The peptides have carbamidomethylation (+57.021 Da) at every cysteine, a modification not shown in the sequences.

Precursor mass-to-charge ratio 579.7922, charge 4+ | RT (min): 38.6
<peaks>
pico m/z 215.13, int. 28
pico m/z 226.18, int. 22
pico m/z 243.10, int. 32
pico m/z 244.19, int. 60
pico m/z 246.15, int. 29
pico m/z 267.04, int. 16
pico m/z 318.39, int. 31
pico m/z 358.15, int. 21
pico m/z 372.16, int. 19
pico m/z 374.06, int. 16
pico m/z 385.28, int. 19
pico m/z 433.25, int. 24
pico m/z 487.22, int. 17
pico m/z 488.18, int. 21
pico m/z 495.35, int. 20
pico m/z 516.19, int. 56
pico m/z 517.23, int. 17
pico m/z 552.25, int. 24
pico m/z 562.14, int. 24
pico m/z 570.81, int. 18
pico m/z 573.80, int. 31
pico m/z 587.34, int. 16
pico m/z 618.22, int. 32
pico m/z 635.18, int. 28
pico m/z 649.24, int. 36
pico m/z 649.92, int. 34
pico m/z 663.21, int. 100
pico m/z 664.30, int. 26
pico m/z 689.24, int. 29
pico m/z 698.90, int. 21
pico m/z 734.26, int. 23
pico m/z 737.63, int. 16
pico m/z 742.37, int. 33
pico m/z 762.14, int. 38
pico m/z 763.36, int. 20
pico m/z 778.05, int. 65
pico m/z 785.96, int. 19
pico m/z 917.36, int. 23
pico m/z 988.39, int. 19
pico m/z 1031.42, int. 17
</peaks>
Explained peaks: 244.19 y(2) +PK, 358.15 y(3) +N, 487.22 y(4) +E, 618.22 y(5) +M, 1031.42 y(9), 649.24 y(11) 2+ +HE, 433.25 y(11) 3+, 698.90 y(12) 2+ +V, 742.37 y(13) 2+ +S, 495.35 y(13) 3+, 778.05 y(14) 2+ +A, 552.25 y(15) 3+ +V, 385.28 b(3) +IRD, 516.19 b(4) +M, 663.21 b(5) +F, 785.96 b(14) 2+, 226.18 y(2)-H2O, 488.18 a(4) or y(8) 2+, 517.23 b(4) iso1, 664.30 b(5) iso1
Top candidate: IRDMFVASVHEGLDKMENPK
Estimated confidence: 99%
Lower-ranked matches: none found
Mods: none | Chemical formula: C100H162N28O31S2 | Monoisotopic mass: 2315.1402 Da | Mass error: -0.2 ppm | Share of listed intensity explained: 57% | Cleavages seen: 13 of 19 | Protein match: Protein LiaH (liaH, O32201) | Protein's organism: Bacillus subtilis | Observed mass: 2315.140 Da | Order not shown by the fragments: I1-D3, H10-E11, G12-D14, P19-K20

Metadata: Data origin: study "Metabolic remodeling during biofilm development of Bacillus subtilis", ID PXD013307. Derived from Bacillus subtilis subsp. subtilis NCIB 3610 = ATCC 6051 = DSM 10. Conditions of this sample: strain: NCIB 3610; material: pellicle biofilm cells; time: 28 h. Protein cleavage by trypsin. Fragmentation type: HCD. Fragment tolerance: 0.5 m/z.